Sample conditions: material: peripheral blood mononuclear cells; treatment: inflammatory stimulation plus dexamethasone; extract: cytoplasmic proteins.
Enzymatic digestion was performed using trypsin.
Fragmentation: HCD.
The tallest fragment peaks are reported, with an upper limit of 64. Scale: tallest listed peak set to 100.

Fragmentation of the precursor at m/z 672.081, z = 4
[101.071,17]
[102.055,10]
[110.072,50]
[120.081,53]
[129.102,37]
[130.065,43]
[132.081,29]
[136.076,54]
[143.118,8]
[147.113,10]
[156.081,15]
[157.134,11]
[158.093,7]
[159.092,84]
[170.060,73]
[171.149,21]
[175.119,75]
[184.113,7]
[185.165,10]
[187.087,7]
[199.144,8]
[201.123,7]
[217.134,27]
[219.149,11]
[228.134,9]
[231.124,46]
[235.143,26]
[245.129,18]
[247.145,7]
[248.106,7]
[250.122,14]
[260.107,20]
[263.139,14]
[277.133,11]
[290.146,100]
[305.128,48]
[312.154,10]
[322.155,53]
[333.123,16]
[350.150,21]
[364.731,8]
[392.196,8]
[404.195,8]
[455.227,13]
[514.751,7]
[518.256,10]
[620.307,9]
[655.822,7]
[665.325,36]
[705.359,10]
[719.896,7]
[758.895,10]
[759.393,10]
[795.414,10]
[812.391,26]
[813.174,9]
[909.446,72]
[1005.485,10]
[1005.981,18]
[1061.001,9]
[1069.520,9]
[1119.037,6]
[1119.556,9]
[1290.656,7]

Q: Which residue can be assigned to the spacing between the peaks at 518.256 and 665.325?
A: The separation is 147.069, consistent with phenylalanine (F) at residue mass 147.068.

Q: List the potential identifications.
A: WYVVQTNYDRWKHPFFLDDR (0.99)

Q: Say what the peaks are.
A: {"y2": 290.146, "imm(W)": 159.092, "y1": 175.119, "y7": 909.446, "imm(Y)": 136.076, "a2": 322.155, "imm(F)": 120.081, "imm(H)": 110.072, "y5": 665.325, "internal-PF-28": 217.134, "internal-YV-28": 235.143, "y6": 812.391, "internal-VV-28": 171.149, "b2": 350.150, "internal-PF": 245.129, "y15(2+) M+1": 1005.981, "imm(Q)": 101.071, "internal-YV": 263.139, "y7(2+)": 455.227, "y11(2+) M+1": 759.393, "y15(2+)": 1005.485, "y11(2+)": 758.895, "y4": 518.256, "internal-VQ": 228.134, "y16-17(2+)": 1061.001, "y16(2+)": 1069.520, "internal-PFFLD": 620.307, "internal-PFF": 392.196, "internal-VV": 199.144, "y1-17": 158.093, "y8-18(2+)": 514.751}

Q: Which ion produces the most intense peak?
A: The peak at m/z 290.146 is assigned to y2, which represents the last 2 residues (DR), charge 1+.

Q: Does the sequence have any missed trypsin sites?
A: The count is 2, after R10 and K12.